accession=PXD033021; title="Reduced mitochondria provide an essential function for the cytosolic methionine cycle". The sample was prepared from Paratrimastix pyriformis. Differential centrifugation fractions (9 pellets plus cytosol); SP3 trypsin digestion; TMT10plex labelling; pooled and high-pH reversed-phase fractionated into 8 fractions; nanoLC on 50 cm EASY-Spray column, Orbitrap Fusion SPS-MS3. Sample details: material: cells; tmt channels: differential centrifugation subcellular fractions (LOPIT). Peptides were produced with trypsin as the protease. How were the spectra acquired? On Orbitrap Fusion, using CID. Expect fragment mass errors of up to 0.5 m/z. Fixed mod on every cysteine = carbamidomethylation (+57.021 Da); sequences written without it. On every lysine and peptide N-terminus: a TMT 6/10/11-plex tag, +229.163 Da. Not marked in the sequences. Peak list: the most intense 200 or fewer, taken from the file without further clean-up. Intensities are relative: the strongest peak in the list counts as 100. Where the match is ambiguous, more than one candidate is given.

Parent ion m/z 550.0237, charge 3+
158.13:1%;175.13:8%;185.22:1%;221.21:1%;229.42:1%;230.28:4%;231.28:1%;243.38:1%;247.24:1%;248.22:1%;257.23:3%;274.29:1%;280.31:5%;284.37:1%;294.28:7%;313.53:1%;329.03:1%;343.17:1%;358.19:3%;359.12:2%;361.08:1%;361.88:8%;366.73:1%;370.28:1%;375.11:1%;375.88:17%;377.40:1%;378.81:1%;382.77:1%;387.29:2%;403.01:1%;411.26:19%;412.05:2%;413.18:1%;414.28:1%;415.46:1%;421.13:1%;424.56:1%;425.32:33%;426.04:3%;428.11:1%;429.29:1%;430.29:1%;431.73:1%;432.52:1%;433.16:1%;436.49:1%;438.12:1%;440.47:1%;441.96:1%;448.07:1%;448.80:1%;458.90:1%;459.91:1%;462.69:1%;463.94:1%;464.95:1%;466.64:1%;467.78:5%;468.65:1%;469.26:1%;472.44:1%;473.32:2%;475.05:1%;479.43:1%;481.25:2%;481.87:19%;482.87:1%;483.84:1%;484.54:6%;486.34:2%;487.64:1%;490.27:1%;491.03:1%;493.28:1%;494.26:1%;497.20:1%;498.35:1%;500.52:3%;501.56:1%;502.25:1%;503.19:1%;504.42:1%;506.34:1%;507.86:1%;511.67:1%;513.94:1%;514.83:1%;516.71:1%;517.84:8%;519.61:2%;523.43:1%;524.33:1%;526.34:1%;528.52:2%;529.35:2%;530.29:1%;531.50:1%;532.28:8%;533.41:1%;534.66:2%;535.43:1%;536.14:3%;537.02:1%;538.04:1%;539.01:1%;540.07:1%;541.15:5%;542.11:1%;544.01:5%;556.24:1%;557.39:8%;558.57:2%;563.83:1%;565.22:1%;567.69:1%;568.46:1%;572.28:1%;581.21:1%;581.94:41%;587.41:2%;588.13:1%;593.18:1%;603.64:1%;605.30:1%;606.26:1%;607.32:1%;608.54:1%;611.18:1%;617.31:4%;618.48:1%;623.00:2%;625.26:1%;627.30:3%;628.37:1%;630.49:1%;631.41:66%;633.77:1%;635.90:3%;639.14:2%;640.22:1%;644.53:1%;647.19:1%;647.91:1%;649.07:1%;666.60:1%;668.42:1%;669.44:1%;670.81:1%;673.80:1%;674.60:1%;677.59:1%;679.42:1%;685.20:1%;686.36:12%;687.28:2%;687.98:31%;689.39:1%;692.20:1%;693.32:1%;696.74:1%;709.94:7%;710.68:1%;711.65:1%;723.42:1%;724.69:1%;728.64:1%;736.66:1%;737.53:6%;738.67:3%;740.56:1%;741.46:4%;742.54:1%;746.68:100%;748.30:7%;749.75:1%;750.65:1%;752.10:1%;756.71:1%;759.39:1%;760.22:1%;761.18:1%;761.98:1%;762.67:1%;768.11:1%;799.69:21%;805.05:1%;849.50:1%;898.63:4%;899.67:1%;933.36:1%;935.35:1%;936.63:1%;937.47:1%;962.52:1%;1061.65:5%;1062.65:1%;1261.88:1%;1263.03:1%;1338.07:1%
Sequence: KYVIEAVIVR - 99%
Theoretical neutral mass: 1647.0489 Da; Precursor mass error: +0.2 ppm; Intensity explained: 46%; Backbone bonds with an ion: 9 of 9; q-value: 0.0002; Species: Paratrimastix pyriformis; Observed mass: 1647.049 Da
Ions assigned: y1 175.13 | y2-NH3 257.23 | b1++ 294.28 | b2++ 375.88 | y3 387.29 | b3++ 425.32 | b4++ 481.87 | y4 486.34 | p-H2O+++ 544.01 | y5 557.39 | y5 iso1 558.57 | b6++ 581.94 | b7++ 631.41 | y6 686.36 | y6 iso1 687.28 | b8++ 687.98 | b9++ 737.53 | y7 799.69 | y8 898.63 | y8 iso1 899.67 | y9 1061.65 | y9 iso1 1062.65